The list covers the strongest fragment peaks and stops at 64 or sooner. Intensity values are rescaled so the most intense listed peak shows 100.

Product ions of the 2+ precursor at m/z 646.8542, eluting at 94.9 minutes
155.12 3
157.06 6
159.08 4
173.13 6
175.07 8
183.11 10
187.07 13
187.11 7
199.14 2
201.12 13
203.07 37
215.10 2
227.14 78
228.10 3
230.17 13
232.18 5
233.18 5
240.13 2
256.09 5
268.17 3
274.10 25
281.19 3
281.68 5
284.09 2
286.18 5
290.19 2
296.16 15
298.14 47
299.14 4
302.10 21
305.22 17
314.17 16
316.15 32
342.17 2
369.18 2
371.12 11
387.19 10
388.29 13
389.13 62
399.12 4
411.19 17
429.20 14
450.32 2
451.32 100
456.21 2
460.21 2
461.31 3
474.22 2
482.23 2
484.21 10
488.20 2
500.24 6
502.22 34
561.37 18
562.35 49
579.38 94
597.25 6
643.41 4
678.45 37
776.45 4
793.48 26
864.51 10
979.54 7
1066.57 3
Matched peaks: 451.32 = y1 +K[TMTpro]; 579.38 = y2 +Q; 678.45 = y3 +V; 793.48 = y4 +D; 864.51 = y5 +A; 979.54 = y6 +D; 1066.57 = y7 +S; 227.14 = b2 +[Acetyl]-AL; 314.17 = b3 +S; 429.20 = b4 +D; 500.24 = b5 +A; 561.37 = y2-H2O; 562.35 = y2-NH3; 776.45 = y4-NH3; 296.16 = b3-H2O; 411.19 = b4-H2O; 482.23 = b5-H2O; 597.25 = b6-H2O; 199.14 = a2; 286.18 = a3; 159.08 = int(DA-CO); 173.13 = int(LS-CO); 175.07 = int(SD-CO); 183.11 = int(LS-H2O); 187.07 = int(DA); 187.11 = int(DV-CO); 201.12 = int(LS); 203.07 = int(SD); 215.10 = int(DV); 256.09 = int(SDA-H2O); 274.10 = int(SDA); 298.14 = int(LSD-H2O); 302.10 = int(DAD); 316.15 = int(LSD); 387.19 = int(LSDA); 389.13 = int(SDAD); 305.22 = intact tag
Candidate sequences:
1. [Acetyl]-ALSDADVQK[TMTpro] (confidence 99%)
Modifications: acetylation on the N-terminus and a TMTpro tag on K9
Chemical formula: C49[13C]7H94N12[15N]2O20
Monoisotopic mass: 1291.6944 Da
Bonds covered: 7 of 8
Organism: Mus musculus
Precursor neutral mass: 1291.694 Da
Order not shown by the fragments: A1-L2

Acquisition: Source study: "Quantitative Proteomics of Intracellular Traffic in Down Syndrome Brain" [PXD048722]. The analysed material came from Mus musculus. The sample: strain: Ts65Dn x B6C3F1 offspring; material: cerebral cortex synaptic fraction; extract: Triton-insoluble synaptic fraction. Protein cleavage by trypsin. The spectra were recorded on Orbitrap Fusion.